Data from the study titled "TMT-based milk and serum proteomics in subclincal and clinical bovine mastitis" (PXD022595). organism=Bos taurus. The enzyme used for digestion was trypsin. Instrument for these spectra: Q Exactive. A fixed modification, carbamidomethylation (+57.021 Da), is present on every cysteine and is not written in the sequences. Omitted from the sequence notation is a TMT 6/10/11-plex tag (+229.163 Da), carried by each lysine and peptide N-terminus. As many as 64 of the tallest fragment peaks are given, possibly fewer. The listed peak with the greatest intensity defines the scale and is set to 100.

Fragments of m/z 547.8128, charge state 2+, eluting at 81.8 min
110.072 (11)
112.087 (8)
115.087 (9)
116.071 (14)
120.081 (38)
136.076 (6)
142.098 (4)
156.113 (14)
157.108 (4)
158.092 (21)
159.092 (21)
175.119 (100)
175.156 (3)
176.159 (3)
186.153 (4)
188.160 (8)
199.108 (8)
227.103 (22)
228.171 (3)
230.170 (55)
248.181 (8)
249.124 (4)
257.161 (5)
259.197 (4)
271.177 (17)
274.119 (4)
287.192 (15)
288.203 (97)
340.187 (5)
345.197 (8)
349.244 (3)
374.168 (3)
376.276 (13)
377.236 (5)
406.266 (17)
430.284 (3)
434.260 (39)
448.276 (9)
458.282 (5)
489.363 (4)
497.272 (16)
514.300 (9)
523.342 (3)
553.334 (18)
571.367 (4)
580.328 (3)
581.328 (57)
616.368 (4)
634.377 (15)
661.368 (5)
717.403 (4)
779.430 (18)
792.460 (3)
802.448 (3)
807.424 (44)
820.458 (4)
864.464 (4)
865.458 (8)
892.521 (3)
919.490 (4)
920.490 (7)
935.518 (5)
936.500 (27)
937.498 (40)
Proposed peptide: GFFPEIR
ID confidence: firm
PTMs: only the fixed ones; Mass error: -1.2 ppm; Share of listed intensity explained: 67%; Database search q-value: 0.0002; Protein: Complement factor H (CFH, Q28085); Precursor neutral mass: 1093.611 Da
Assigned peaks:
110.072 (11) unknown
112.087 (8) imm. R-NH3
115.087 (9) unknown
116.071 (14) unknown
120.081 (38) imm. F
136.076 (6) unknown
142.098 (4) unknown
156.113 (14) unknown
157.108 (4) y1-H2O
158.092 (21) y1-NH3
159.092 (21) unknown
175.119 (100) y1
175.156 (3) unknown
176.159 (3) unknown
186.153 (4) unknown
188.160 (8) unknown
199.108 (8) int(PE-CO)
227.103 (22) int(PE)
228.171 (3) unknown
230.170 (55) intact tag
248.181 (8) unknown
249.124 (4) unknown
257.161 (5) unknown
259.197 (4) a1
271.177 (17) y2-NH3
274.119 (4) unknown
287.192 (15) b1
288.203 (97) y2
340.187 (5) int(PEI)
345.197 (8) unknown
349.244 (3) unknown
374.168 (3) int(FPE)
376.276 (13) unknown
377.236 (5) unknown
406.266 (17) a2
430.284 (3) unknown
434.260 (39) b2
448.276 (9) unknown
458.282 (5) unknown
489.363 (4) unknown
497.272 (16) y4-NH3
514.300 (9) y4
523.342 (3) unknown
553.334 (18) a3
571.367 (4) unknown
580.328 (3) unknown
581.328 (57) b3
616.368 (4) unknown
634.377 (15) unknown
661.368 (5) y5
717.403 (4) unknown
779.430 (18) a5
792.460 (3) unknown
802.448 (3) unknown
807.424 (44) b5
820.458 (4) unknown
864.464 (4) unknown
865.458 (8) unknown
892.521 (3) unknown
919.490 (4) unknown
920.490 (7) unknown
935.518 (5) unknown
936.500 (27) unknown
937.498 (40) unknown